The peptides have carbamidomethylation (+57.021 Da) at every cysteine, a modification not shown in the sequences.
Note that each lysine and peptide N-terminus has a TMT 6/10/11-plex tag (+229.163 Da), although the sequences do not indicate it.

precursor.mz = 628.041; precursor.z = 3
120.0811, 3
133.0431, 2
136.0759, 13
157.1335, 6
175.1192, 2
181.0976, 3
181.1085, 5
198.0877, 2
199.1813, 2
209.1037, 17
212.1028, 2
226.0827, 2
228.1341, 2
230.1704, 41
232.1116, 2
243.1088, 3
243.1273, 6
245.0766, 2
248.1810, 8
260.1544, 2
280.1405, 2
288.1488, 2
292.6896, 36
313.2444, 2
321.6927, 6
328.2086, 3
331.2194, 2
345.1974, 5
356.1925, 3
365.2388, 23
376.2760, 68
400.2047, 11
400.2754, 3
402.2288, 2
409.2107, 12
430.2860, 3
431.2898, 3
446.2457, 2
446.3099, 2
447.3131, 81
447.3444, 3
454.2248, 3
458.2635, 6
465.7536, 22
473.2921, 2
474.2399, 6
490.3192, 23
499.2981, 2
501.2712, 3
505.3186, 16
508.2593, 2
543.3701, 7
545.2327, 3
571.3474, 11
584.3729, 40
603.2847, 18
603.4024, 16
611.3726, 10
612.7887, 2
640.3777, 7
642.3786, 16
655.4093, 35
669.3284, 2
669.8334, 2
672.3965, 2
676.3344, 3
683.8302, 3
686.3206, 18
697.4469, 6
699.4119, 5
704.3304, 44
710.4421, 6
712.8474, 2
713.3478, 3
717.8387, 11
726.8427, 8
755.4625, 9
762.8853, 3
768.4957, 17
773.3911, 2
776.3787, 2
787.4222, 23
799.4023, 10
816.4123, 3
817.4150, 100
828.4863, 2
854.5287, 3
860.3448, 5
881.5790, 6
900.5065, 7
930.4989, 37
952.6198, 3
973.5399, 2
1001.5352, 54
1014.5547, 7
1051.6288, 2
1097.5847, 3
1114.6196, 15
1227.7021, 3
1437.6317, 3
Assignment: DEETLIALLAHAK
Probability correct: 0.99
Theoretical neutral mass: 1881.0977 Da
Matched intensity: 62%
Bond coverage: 12 of 12
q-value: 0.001
Neutral mass: 1881.101 Da
Residues whose order the peaks leave open: none
Annotated peaks: 376.28 [y1]; 447.31 [y2]; 584.37 [y3]; 292.69 [y3^2+]; 655.41 [y4]; 328.21 [y4^2+]; 768.50 [y5]; 881.58 [y6]; 952.62 [y7]; 345.20 [b1]; 474.24 [b2]; 603.28 [b3]; 704.33 [b4]; 817.42 [b5]; 930.50 [b6]; 1001.54 [b7]; 1114.62 [b8]; 1227.70 [b9]; 430.29 [y2-17]; 686.32 [b4-18]; 799.40 [b5-18]; 446.25 [a2]; 676.33 [a4]; 973.54 [a7]; 181.11 [int. AH-28]; 209.10 [int. AH]; 280.14 [int. AHA]; 230.17 [cleaved tag]

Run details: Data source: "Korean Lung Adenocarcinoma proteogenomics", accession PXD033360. The material is from Homo sapiens. Sample details: material: lung tissue; clinical group: never-smoker lung adenocarcinoma without EGFR or ALK alteration; extract: tryptic peptides, high-pH reversed-phase fraction, global proteome; fraction: 24. Digestion of the proteins employed trypsin. Instrument = Q Exactive; fragmentation = HCD.